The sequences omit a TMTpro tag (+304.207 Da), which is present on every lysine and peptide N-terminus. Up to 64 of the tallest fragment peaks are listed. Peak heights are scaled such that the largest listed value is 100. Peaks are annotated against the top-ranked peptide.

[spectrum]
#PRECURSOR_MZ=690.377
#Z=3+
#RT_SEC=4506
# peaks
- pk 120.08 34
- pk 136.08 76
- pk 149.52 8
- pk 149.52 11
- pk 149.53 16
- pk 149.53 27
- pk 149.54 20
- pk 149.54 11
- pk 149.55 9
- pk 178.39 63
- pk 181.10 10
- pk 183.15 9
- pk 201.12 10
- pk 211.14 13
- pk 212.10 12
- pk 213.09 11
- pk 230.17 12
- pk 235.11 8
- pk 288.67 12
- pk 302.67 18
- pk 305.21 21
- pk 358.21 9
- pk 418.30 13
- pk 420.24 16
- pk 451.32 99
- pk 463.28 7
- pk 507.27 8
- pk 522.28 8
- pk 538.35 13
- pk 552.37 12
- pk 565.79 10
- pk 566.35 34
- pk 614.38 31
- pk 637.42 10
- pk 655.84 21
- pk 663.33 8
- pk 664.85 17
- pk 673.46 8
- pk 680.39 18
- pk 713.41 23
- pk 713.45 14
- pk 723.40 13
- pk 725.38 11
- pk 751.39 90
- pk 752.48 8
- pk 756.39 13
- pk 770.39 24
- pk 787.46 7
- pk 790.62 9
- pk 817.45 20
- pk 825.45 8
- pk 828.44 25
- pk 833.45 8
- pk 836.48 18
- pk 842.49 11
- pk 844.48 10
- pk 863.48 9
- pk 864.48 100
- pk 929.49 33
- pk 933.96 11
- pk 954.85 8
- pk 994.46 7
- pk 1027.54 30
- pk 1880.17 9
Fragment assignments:
| m/z | ion |
|---|---|
| 120.08 | imm(F) |
| 136.08 | imm(Y) |
| 305.21 | intact tag |
| 358.21 | PFI internal |
| 420.24 | b1+ |
| 451.32 | y1+ |
| 507.27 | b2+ |
| 566.35 | y2+ |
| 713.41 | y3+ |
| 723.40 | a4+ |
| 751.39 | b4+ |
| 828.44 | y4+ |
| 836.48 | a5+ |
| 864.48 | b5+ |
| 929.49 | y5+ |
| 1027.54 | b6+ |
Hits: {"DSPFIYLTDFDK": "99%"}
Theoretical neutral mass: 2068.1014 Da; Bond coverage: 10 of 11; Organism: Saccharomyces cerevisiae; Order taken from the database: P3-F4

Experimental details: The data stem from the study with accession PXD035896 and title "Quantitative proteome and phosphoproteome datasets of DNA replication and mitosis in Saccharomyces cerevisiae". The material is from Saccharomyces cerevisiae. Sample details: strain: W303; material: cells; genotype: wild type; medium: YEPD (yeast extract, peptone, glucose); method: TMT isobaric labelling. The sample was digested using trypsin. Fragmented by HCD.